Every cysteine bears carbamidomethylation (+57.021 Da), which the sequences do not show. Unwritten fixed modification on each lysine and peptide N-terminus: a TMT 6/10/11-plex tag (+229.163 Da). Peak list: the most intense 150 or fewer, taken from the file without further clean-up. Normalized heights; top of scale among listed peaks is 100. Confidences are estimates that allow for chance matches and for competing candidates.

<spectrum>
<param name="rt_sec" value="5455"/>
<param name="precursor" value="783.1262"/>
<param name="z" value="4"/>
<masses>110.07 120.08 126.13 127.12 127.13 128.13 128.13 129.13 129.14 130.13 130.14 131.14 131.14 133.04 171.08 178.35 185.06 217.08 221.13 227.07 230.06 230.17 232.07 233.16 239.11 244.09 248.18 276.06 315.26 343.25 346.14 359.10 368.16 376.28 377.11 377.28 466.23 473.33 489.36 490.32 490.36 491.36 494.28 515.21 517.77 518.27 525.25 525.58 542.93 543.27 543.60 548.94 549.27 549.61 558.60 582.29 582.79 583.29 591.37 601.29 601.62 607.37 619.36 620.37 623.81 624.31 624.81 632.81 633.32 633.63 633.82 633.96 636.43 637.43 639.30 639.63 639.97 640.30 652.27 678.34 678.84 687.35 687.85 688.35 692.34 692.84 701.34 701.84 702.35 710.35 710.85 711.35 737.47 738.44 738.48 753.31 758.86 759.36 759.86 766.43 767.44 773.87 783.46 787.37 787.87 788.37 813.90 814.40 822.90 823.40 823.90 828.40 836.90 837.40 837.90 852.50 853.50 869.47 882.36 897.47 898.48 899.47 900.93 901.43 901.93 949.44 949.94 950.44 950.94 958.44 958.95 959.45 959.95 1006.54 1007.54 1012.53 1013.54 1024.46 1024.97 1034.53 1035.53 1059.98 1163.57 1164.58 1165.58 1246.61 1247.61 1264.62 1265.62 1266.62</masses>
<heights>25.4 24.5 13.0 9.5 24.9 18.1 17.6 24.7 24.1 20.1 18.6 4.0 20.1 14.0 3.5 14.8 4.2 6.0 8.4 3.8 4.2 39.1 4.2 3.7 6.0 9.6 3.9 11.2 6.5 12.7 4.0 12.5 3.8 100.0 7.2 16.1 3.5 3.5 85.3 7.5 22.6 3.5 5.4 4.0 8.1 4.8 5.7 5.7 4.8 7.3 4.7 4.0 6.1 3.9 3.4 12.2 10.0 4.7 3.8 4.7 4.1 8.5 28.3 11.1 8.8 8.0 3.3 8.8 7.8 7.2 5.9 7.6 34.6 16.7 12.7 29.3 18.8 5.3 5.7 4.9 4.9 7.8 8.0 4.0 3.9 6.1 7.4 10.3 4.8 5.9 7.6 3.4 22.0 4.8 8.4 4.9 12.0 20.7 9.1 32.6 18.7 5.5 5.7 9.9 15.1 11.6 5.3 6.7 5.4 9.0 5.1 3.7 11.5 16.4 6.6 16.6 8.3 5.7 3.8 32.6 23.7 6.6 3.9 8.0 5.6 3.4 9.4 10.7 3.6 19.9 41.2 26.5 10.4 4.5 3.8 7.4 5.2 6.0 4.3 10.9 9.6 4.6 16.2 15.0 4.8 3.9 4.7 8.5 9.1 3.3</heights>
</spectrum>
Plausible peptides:
- LFEFMHETHDGVQDMACDTFIK (prob. 99%)
Error: -1.7 ppm
Explained intensity: 82%
Cleavages seen: 20 of 21
Measured neutral mass: 3128.476 Da
Stretches of unproven order: M15-A16
Peak identities:
ion	m/z
y1+	376.28
y2+	489.36
b14++ iso1	958.95
whole tag	230.17
y3+	636.43
b5+	897.47
b4+	766.43
b3+	619.36
b14++ iso2	959.45
immonium H	110.07
tag reporter	127.13
tag reporter	129.13
immonium F	120.08
tag reporter	129.14
b5+ iso1	898.48
y2+ iso1	490.36
y4+	737.47
b10++ iso1	759.36
tag reporter	131.14
tag reporter	130.13
b14++	958.44
b4+ iso1	767.44
tag reporter	130.14
tag reporter	128.13
tag reporter	128.13
y3+ iso1	637.43
y5+	852.50
b12++ iso1	837.40
b7+	1163.57
y1+ iso1	377.28
b11++ iso1	787.87
b7+ iso1	1164.58
immonium C(cam)	133.04
tag reporter	126.13
b1+	343.25
b14+++	639.30
int. CDT-H2O	359.10
b7++	582.29
b10++	758.86
b11++ iso2	788.37
b12++	836.90
int. CD	276.06
b3+ iso1	620.37
b6+	1034.53
b14-NH3++ iso1	950.44
b14++ iso3	959.95
b9++ iso1	701.84
b7++ iso1	582.79
b11++	787.37
b6+ iso1	1035.53
int. QD	244.09
tag reporter	127.12
b14-NH3++	949.94
b8+ iso1	1265.62
b10++ iso2	759.86
b8-H2O++	623.81
b8++	632.81
b8+	1264.62
y4+ iso1	738.48
y5+ iso1	853.50
b6++	517.77
b8-H2O++ iso1	624.31
b13++ iso1	901.43
b8++ iso1	633.32
b2+	490.32
y6+	1012.53
b9++	701.34
int. CDT	377.11
b12++ iso2	837.90
b5+ iso2	899.47
a1+	315.26
b9-H2O++ iso1	692.84
int. DT	217.08
int. TH	239.11
b8++ iso2	633.82
b11+++	525.25
b11+++ iso1	525.58
a5+	869.47
b13++ iso2	901.93
y6+ iso1	1013.54
b6++ iso1	518.27
b7+ iso2	1165.58
b9++ iso2	702.35
a4+	738.44
b7++ iso2	583.29
b8-H2O+ iso1	1247.61
a6+	1006.54
int. AC	232.07
tag reporter	131.14
b8-H2O+	1246.61
b13++	900.93
b9-H2O++	692.34
int. HET	368.16
a6+ iso1	1007.54
a3+	591.37
b14-NH3++ iso2	950.94
y2+ iso2	491.36
b14-H2O++	949.44
b8-H2O++ iso2	624.81
b8+ iso2	1266.62

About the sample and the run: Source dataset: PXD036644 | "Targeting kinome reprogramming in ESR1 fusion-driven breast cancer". The study's record names Homo sapiens and Mus musculus. Conditions of this sample: material: patient-derived xenograft tumor; clinical group: ER-positive breast cancer; fraction: 05. Cleaved with trypsin. How were the spectra acquired? On LTQ Orbitrap, using HCD.